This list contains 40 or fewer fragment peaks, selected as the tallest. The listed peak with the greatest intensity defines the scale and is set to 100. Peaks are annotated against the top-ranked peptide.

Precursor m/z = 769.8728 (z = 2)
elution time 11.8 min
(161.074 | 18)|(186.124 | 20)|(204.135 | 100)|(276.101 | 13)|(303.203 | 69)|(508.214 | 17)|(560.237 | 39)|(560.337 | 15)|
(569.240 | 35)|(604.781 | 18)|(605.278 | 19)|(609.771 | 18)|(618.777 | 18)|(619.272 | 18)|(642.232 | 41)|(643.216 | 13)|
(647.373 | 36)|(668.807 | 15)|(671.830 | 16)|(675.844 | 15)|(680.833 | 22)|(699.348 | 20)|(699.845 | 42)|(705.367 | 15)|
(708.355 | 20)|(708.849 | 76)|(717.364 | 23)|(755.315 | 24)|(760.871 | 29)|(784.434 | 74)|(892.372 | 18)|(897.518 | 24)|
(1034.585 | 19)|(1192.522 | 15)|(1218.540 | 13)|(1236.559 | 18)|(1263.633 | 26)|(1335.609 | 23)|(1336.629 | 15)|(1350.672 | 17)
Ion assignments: y2 at 204.135, y8 at 784.434, y3 at 303.203, b6 at 642.232, b11-H2O^2 at 560.237, y7 at 647.373, b11^2 at 569.240, p-H2O^2 at 760.871, y13 at 1263.633, b7 at 755.315, y9 at 897.518, b13 at 1335.609, y2-H2O at 186.124, y10 at 1034.585, b12-H2O^2 at 609.771, a1 at 161.074, b12 at 1236.559, b12^2 at 618.777, b8 at 892.372, y14 at 1350.672, y6 at 560.337, y14^2 at 675.844, b12-H2O at 1218.540, b2 at 276.101
Potential peptides:
- (cam)-MSGGDHIHSGTVVGK (prob. 0.80)
- M(cam)SGGDHIHSGTVVGK (prob. 0.10)

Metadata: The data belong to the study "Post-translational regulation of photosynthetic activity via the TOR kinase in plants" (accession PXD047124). This one is from Nicotiana benthamiana. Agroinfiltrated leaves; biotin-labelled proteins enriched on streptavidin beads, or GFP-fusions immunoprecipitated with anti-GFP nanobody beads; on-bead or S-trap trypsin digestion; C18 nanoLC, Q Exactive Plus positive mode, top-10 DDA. Sample conditions: material: leaf; treatment: vehicle (DMSO). Proteins were cut into peptides with trypsin. Fragment ions were generated by HCD.